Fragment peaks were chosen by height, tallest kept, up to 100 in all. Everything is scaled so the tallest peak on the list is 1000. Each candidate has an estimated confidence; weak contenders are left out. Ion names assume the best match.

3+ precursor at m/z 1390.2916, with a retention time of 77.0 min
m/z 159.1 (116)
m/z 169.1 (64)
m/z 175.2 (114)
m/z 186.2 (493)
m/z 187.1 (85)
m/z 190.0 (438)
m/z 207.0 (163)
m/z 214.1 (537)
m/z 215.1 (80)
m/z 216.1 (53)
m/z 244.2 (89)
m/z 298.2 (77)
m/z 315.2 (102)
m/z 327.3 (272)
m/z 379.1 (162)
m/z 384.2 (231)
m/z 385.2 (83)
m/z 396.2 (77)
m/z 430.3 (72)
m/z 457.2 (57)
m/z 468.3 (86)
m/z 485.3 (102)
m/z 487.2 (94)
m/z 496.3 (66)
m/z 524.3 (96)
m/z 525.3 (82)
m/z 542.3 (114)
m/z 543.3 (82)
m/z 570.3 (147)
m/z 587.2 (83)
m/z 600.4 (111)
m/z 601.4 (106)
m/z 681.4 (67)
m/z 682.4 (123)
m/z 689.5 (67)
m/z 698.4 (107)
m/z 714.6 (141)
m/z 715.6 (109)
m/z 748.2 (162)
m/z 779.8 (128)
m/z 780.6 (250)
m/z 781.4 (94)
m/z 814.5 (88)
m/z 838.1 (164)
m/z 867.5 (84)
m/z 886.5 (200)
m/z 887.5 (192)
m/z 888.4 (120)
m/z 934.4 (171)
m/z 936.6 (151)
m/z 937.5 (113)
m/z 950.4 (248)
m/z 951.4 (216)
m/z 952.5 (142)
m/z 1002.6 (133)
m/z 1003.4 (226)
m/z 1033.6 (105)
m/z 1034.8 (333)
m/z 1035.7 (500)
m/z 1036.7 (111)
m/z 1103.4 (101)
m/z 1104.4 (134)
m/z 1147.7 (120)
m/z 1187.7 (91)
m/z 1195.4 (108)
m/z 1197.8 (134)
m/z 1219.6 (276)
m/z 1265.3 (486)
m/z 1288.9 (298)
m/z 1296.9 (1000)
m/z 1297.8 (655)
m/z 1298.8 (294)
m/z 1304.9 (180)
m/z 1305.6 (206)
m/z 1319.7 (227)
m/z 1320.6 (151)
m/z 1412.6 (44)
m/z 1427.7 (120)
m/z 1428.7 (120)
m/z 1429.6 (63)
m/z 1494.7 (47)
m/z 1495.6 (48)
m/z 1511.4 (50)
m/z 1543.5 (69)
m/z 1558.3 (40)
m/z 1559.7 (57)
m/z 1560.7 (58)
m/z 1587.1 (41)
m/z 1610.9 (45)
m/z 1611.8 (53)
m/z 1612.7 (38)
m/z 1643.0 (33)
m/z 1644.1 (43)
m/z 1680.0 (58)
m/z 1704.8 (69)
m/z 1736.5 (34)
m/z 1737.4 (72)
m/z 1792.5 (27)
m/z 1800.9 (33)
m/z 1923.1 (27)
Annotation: [(1296.9, "y24(2+)"), (214.1, "b2"), (186.2, "a2"), (1034.8, "y19(2+)"), (1288.9, "b36(3+)"), (327.3, "b3"), (384.2, "b4"), (1305.6, "b24(2+)"), (838.1, "y15(2+) or b15(2+)"), (570.3, "b5"), (1197.8, "y22(2+)"), (1427.7, "y26(2+) or b26(2+)"), (159.1, "immonium W"), (542.3, "a5"), (175.2, "y1"), (698.4, "b6"), (1103.4, "y20(2+)"), (468.3, "y9(2+)"), (385.2, "b4+i"), (681.4, "b6-NH3"), (1412.6, "y13"), (1736.5, "y32(2+)")]
Best hit: NVLGWQDANSTEFDPTTSHPVVVDM(ox)PEHNPGQ(deam)MGGTMR
Estimated confidence: toss-up, 50%
Could also be: NVLGWQDANSTEFDPTTSHPVVVDM(ox)PEHN(deam)PGQMGGTMR (toss-up, 40%)
The fragments leave the site open.
Protein's organism: Homo sapiens | Precursor neutral mass: 4167.853 Da

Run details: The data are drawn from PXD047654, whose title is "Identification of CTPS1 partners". Species: Homo sapiens. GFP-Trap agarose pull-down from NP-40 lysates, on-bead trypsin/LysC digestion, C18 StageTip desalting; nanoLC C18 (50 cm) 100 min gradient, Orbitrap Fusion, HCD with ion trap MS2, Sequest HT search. Recorded for this sample: strain: HEK293T; material: cells; extract: GFP-Trap immunoprecipitate, on-bead tryptic digest. The peptides come from proteins digested with trypsin. Fragmentation by HCD; spectra measured on Orbitrap Fusion. MS2 resolution: low (0.5 m/z tolerance).